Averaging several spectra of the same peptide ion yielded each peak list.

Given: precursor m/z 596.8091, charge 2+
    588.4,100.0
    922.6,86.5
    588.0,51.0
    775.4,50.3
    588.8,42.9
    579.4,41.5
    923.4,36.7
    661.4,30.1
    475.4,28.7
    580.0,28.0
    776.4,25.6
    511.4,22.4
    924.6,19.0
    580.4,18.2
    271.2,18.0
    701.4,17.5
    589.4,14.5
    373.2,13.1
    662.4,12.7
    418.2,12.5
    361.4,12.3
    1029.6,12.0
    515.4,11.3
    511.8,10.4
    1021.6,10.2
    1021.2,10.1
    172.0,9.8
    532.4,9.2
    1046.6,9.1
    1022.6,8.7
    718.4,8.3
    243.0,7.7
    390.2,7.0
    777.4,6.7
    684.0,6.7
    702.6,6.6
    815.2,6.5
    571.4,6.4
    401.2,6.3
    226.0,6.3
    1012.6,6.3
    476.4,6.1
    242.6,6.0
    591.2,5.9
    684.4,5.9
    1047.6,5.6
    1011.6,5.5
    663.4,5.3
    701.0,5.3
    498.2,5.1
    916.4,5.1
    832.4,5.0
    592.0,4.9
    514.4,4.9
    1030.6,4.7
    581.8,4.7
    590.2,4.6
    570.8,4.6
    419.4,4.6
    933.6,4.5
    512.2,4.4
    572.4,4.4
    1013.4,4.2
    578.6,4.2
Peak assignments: {"361.4": "y3", "475.4": "y4", "661.4": "y5", "775.4": "y6", "922.6": "y7", "1021.6": "y8", "511.4": "y8^2", "172.0": "b2", "271.2": "b3", "418.2": "b4", "532.4": "b5", "718.4": "b6", "832.4": "b7", "933.6": "b8", "1046.6": "b9", "401.2": "b4-17", "514.4": "b5-18", "515.4": "b5-17", "701.4": "b6-17", "916.4": "b8-17", "1029.6": "b9-17", "390.2": "a4", "588.0": "precursor-18^2", "419.4": "b4+i", "476.4": "y4+i", "662.4": "y5+i", "702.6": "b6-17+i", "776.4": "y6+i", "923.4": "y7+i", "1030.6": "b9-17+i", "1047.6": "b9+i"}
Candidate: GNVFNWNTIK
P(correct): 0.99
Modifications: none | Calculated mass: 1191.6037 Da | Backbone bonds with an ion: 8 of 9 | Residues whose order the peaks leave open: G1-N2

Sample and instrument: Species sampled: Danio rerio. Which fragmentation method? CID. Fragments were measured at unit resolution, so match them within 0.5 m/z.